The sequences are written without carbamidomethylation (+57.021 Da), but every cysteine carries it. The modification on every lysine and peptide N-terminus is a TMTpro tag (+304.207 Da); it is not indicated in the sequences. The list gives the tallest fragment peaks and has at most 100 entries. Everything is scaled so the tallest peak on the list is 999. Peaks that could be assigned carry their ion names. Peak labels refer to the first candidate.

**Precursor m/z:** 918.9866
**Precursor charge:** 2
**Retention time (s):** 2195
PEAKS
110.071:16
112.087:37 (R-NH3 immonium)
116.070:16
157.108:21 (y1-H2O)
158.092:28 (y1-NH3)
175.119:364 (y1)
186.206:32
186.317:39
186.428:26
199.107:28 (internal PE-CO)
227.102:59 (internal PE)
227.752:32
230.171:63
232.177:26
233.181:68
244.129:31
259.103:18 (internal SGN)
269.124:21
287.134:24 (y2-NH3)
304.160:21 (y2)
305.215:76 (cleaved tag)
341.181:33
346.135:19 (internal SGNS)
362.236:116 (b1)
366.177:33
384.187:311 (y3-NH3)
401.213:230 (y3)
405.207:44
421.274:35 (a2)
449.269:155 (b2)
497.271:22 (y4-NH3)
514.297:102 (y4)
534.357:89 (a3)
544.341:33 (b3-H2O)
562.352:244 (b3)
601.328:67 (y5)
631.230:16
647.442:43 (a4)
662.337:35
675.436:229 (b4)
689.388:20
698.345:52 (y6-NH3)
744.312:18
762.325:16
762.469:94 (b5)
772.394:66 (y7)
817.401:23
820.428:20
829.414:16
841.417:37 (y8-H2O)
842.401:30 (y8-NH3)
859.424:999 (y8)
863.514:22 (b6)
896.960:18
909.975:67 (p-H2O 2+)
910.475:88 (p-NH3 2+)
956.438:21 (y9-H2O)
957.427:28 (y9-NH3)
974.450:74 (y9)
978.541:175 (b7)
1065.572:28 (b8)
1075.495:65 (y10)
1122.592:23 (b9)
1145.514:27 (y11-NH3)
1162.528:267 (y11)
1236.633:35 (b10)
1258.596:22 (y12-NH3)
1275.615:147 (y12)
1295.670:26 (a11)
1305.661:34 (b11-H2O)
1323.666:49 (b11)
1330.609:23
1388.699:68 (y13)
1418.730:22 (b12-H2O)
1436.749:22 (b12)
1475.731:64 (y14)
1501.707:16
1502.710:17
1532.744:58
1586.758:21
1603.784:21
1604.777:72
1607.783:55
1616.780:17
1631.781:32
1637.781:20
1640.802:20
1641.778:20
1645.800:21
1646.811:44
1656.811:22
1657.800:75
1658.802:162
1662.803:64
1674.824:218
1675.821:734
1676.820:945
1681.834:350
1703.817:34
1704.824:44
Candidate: GSLISTDSGNSLPER
Match confidence: high
PTMs: only the fixed ones
Theoretical neutral mass: 1835.9550 Da
Precursor error: +2.0 ppm
Explained intensity: 57%
Backbone bonds with an ion: 14 of 14
Measured neutral mass: 1835.959 Da
Residues whose order the peaks leave open: none

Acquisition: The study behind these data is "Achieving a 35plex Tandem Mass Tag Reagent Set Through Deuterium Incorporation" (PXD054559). This one is from Homo sapiens. Sample conditions: material: cells. Enzymatic digestion was performed using trypsin. Fragmentation by HCD.